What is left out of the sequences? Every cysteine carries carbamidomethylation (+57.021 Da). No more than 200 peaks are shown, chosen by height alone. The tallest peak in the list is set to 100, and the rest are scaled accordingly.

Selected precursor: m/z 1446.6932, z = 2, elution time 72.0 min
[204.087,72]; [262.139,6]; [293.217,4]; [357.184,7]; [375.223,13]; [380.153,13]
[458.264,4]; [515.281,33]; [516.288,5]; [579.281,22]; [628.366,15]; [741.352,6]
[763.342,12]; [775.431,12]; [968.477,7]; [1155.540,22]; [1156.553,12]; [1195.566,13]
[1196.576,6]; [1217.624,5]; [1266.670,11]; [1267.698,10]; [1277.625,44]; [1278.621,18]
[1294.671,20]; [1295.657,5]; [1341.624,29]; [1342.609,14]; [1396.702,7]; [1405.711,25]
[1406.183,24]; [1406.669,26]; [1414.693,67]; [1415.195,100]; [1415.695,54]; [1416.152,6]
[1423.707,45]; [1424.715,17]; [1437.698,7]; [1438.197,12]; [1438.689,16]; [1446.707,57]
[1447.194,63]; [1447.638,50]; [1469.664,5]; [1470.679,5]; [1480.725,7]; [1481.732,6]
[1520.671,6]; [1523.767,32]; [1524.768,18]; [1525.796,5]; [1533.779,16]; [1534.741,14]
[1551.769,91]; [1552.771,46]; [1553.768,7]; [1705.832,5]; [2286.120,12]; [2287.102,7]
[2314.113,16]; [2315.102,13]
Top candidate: EARPGTELNLNVEGAPGSTCFIGM[Oxidation]LDK, 0.90
Modified residues: oxidation on M24; Formula: C122H198N34O43S2; Matched intensity: 67%; Backbone bonds with an ion: 11 of 26; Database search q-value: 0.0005; Observed mass: 2891.372 Da
Fragment ions: 262.139 is y2; 357.184 is b3; 375.223 is y3; 515.281 is y5-CH4SO; 516.288 is y5-CH4SO M+1; 579.281 is y5; 628.366 is y6-CH4SO; 741.352 is b7; 775.431 is y7-CH4SO; 968.477 is b9; 1266.670 is a12; 1277.625 is b12-NH3; 1278.621 is b12-NH3 M+1; 1294.671 is b12; 1341.624 is y12; 1405.711 is b13-H2O; 1414.693 is precursor-CH4SO++; 1415.195 is precursor-CH4SO++ M+1; 1415.695 is precursor-CH4SO++ M+2; 1423.707 is b13; 1424.715 is b13 M+1; 1437.698 is precursor-H2O++; 1438.197 is precursor-H2O++ M+1; 1438.689 is precursor-H2O++ M+2; 1469.664 is y14; 1470.679 is y14 M+1; 1480.725 is b14; 1481.732 is b14 M+1; 1523.767 is a15; 1524.768 is a15 M+1; 1533.779 is b15-H2O; 1534.741 is b15-NH3; 1551.769 is b15; 1552.771 is b15 M+1; 1553.768 is b15 M+2; 1705.832 is b17; 2286.120 is a22; 2314.113 is b22; 2315.102 is b22 M+1

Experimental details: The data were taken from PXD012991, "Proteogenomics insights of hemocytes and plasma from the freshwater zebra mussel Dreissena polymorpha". Sample origin: Dreissena polymorpha. Digestion: trypsin. Acquisition was done on Q Exactive.